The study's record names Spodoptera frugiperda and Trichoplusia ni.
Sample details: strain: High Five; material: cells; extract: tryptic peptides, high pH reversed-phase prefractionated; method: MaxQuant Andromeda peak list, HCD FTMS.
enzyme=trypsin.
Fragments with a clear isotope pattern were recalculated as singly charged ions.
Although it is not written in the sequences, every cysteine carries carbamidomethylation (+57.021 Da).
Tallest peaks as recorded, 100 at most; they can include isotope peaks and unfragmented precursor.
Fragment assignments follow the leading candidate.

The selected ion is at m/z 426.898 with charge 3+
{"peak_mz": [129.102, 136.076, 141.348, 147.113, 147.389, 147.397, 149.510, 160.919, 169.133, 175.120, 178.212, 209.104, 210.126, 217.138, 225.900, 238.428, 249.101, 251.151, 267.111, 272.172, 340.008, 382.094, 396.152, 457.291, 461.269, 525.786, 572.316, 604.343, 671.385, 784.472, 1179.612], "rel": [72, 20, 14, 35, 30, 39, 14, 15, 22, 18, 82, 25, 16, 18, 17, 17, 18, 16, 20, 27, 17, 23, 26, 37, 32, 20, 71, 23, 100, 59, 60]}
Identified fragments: 175.120 -> y1; 272.172 -> y2; 457.291 -> y4; 572.316 -> y5; 671.385 -> y6; 784.472 -> y7; 461.269 -> y8^2+; 525.786 -> y9^2+; 1179.612 -> y10; 249.101 -> internal-EH-H2O; 251.151 -> internal-HI; 267.111 -> internal-EH; 396.152 -> internal-EEH
Putative peptide: VEEHIVDGKPR, probability 0.99
Elemental formula: C55H91N17O18
Share of listed intensity explained: 50%
Cleavages seen: 9 of 10
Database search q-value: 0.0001
Protein match: RNA-splicing ligase RtcB homolog (LOC113508025, A0A7E5X325)
Position in protein: 359-369